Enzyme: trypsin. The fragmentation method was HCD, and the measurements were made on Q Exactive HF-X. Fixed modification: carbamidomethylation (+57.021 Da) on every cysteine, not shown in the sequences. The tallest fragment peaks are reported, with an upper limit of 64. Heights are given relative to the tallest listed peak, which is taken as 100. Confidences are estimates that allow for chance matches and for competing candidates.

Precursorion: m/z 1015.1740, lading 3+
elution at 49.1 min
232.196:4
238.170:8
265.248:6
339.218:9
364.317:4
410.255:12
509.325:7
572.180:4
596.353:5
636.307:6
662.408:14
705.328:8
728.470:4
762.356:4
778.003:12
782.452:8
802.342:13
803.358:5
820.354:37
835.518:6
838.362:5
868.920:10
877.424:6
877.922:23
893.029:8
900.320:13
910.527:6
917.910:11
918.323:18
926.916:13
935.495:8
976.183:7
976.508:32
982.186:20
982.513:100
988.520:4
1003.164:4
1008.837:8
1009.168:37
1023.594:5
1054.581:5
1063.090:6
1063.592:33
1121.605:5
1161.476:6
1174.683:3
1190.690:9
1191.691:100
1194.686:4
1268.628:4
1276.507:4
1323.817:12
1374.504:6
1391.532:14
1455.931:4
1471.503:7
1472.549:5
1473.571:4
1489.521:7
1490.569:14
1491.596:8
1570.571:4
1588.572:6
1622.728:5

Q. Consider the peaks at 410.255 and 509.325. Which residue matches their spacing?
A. Taking the difference yields 99.070, in agreement with valine (V), residue mass 99.068.

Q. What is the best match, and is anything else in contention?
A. ESR[Label:13C(6)]QES[Phospho]DPEDDDVK[Label:2H(4)]K[Label:2H(4)]PALQSSVVATSK[Label:2H(4)] - high or ES[Phospho]R[Label:13C(6)]QESDPEDDDVK[Label:2H(4)]K[Label:2H(4)]PALQSSVVATSK[Label:2H(4)] - very low
Too few site-determining ions to place the modification firmly.

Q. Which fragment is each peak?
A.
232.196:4 int(VK[Label:2H(4)])
238.170:8 y2
265.248:6 int(K[Label:2H(4)]K[Label:2H(4)])
339.218:9 y3
364.317:4 int(VK[Label:2H(4)]K[Label:2H(4)])
410.255:12 y4
509.325:7 y5
572.180:4 unknown
596.353:5 y12^2
636.307:6 b5
662.408:14 y13^2
705.328:8 b6-H3PO4
728.470:4 y14^2
762.356:4 unknown
778.003:12 y15^2
782.452:8 y8
802.342:13 unknown
803.358:5 unknown
820.354:37 b7-H3PO4
835.518:6 y16^2
838.362:5 unknown
868.920:10 unknown
877.424:6 unknown
877.922:23 b15-H3PO4^2
893.029:8 y17^2
900.320:13 b7-H2O
910.527:6 y9
917.910:11 b15-H2O^2
918.323:18 b7
926.916:13 b15^2
935.495:8 unknown
976.183:7 unknown
976.508:32 unknown
982.186:20 unknown
982.513:100 precursor-H3PO4^3
988.520:4 unknown
1003.164:4 unknown
1008.837:8 unknown
1009.168:37 precursor-H2O^3
1023.594:5 y10
1054.581:5 y20-H2O^2
1063.090:6 unknown
1063.592:33 y20^2
1121.605:5 unknown
1161.476:6 b10-H3PO4
1174.683:3 unknown
1190.690:9 unknown
1191.691:100 y12
1194.686:4 unknown
1268.628:4 b23-H3PO4^2
1276.507:4 b11-H3PO4
1323.817:12 y13
1374.504:6 unknown
1391.532:14 b12-H3PO4
1455.931:4 y14
1471.503:7 b12-H2O
1472.549:5 unknown
1473.571:4 unknown
1489.521:7 b12
1490.569:14 unknown
1491.596:8 unknown
1570.571:4 b13-H2O
1588.572:6 b13
1622.728:5 b14-H3PO4

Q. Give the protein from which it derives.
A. Pinin (PNN, Q9H307), residues 95 to 121.

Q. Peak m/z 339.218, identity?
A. The annotation at m/z 339.218 is y3, which stands for the last 3 residues (TSK), charge 1+.

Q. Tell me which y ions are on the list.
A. y2, y3, y4, y5, y8, y9, y10, y12, y13, y14, y15, y16, y17 and y20.